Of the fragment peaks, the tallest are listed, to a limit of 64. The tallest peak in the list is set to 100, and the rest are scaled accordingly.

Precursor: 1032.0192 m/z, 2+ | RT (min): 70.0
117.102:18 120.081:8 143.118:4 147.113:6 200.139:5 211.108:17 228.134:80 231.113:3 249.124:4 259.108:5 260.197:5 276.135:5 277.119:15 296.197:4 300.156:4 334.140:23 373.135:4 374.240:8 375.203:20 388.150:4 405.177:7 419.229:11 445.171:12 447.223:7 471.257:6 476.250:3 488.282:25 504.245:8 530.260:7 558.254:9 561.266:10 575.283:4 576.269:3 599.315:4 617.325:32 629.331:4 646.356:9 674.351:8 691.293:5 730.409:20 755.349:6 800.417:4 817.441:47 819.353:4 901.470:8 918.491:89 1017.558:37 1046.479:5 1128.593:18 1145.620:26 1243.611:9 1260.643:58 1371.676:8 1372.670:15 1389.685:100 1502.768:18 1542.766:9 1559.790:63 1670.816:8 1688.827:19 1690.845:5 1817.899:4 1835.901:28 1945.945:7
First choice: VQFEGIEDQVTSLENNLK
ID confidence: confident, 99%
Other possibilities: -
Modified residues: none
Elemental formula: C89H143N23O33
Monoisotopic mass: 2062.0219 Da
Mass error: +1.0 ppm
Matched intensity: 90%
Cleavages seen: 16 of 17
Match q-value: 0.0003
Measured neutral mass: 2062.024 Da
Assignments:
  147.11 y1
  260.20 y2
  374.24 y3
  488.28 y4
  617.33 y5
  730.41 y6
  817.44 y7
  918.49 y8
  1017.56 y9
  1145.62 y10
  1260.64 y11
  1389.69 y12
  1502.77 y13
  1559.79 y14
  1688.83 y15
  1835.90 y16
  228.13 b2
  375.20 b3
  504.25 b4
  561.27 b5
  674.35 b6
  1046.48 b9
  471.26 y4-17
  599.32 y5-18
  800.42 y7-17
  901.47 y8-17
  1128.59 y10-17
  1243.61 y11-17
  1371.68 y12-18
  1372.67 y12-17
  1542.77 y14-17
  1670.82 y15-18
  1817.90 y16-18
  1945.95 y17-18
  211.11 b2-17
  200.14 a2
  476.25 a4
  646.36 a6
  249.12 internal-FE-28
  259.11 internal-FE-18
  276.14 internal-QF
  277.12 internal-FE
  300.16 internal-EGI
  334.14 internal-FEG
  373.14 internal-EDQ
  405.18 internal-QFE
  447.22 internal-FEGI
  120.08 imm F

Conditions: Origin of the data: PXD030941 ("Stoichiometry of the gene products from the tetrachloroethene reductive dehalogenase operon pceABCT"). Enzyme: trypsin. Tandem mass spectra were obtained on Orbitrap Exploris 480.